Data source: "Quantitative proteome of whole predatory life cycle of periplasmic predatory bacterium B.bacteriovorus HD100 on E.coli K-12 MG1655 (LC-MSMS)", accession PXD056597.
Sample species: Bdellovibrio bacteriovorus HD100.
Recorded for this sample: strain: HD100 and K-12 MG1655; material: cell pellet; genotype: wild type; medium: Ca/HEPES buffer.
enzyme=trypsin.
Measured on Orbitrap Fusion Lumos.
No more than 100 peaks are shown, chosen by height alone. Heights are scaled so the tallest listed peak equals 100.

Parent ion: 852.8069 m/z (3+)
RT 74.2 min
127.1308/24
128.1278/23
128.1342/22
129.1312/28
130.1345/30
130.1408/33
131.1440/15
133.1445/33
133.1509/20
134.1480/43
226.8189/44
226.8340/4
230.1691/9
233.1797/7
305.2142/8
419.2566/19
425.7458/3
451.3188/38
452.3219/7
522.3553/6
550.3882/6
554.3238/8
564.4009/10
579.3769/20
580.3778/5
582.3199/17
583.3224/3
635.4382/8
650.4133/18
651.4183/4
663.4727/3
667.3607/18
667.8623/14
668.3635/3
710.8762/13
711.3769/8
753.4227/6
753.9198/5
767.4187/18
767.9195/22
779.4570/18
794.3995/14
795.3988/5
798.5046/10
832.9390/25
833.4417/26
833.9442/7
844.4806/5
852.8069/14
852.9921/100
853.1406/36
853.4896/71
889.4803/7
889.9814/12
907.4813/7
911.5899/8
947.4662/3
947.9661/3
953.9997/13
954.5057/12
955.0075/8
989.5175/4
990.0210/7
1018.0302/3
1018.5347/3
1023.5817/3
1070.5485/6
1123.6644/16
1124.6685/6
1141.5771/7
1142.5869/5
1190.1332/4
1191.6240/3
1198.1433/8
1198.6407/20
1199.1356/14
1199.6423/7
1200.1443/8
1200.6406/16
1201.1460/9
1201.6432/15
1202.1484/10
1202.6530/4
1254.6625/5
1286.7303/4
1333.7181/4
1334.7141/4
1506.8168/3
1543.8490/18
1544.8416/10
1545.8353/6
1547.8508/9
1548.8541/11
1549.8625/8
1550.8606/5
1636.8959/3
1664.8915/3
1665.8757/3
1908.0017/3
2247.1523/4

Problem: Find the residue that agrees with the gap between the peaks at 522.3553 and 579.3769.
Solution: Observed difference: 57.0216. Matching residue: glycine (G). Residue mass: 57.0215.

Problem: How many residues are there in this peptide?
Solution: Its length is 18 residues.

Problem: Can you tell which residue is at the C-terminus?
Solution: Lysine [K].

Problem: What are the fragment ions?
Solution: 451.3188 y_1 +K[+304.2071], 522.3553 y_2 +A, 579.3769 y_3 +G, 650.4133 y_4 +A, 779.4570 y_5 +E, 1023.5817 y_7 +MI, 419.2566 b_1 +[+304.2071]-N, 425.7458 b_4++ +QFR, 1333.7181 b_9, 667.3607 b_9++, 710.8762 b_10++ +S, 767.4187 b_11++ +L, 832.9390 b_12++ +M, 889.4803 b_13++ +I, 953.9997 b_14++ +E, 989.5175 b_15++ +A, 1018.0302 b_16++ +G, 852.8069 p+++, 305.2142 cleaved tag, 127.1308 tag reporter, 128.1278 tag reporter, 128.1342 tag reporter, 129.1312 tag reporter, 130.1345 tag reporter, 130.1408 tag reporter, 131.1440 tag reporter, 133.1445 tag reporter, 133.1509 tag reporter, 134.1480 tag reporter, 452.3219 y_1 iso1, 580.3778 y_3 iso1, 651.4183 y_4 iso1, 667.8623 b_9++ iso1, 668.3635 b_9++ iso2, 711.3769 b_10++ iso1, 767.9195 b_11++ iso1, 833.4417 b_12++ iso1, 833.9442 b_12++ iso2, 853.1406 p+++ iso1, 889.9814 b_13++ iso1, 954.5057 b_14++ iso1, 955.0075 b_14++ iso2, 990.0210 b_15++ iso1, 1018.5347 b_16++ iso1, 1334.7141 b_9 iso1

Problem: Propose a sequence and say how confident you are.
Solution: [+304.2071]-NQFRPLASDSLMIEAGAK[+304.2071] (prob. 99%)
Probably mixed in: [+304.2071]-NYPDIYALK[+304.2071], 2+, precursor 852.99. Ions: 564.4009 y_2, 582.3199 b_2, 635.4382 y_3, 794.3995 b_4, 798.5046 y_4, 907.4813 b_5, 911.5899 y_5, 1070.5485 b_6, 1123.6644 y_7, 1141.5771 b_7, 1254.6625 b_8, 1286.7303 y_8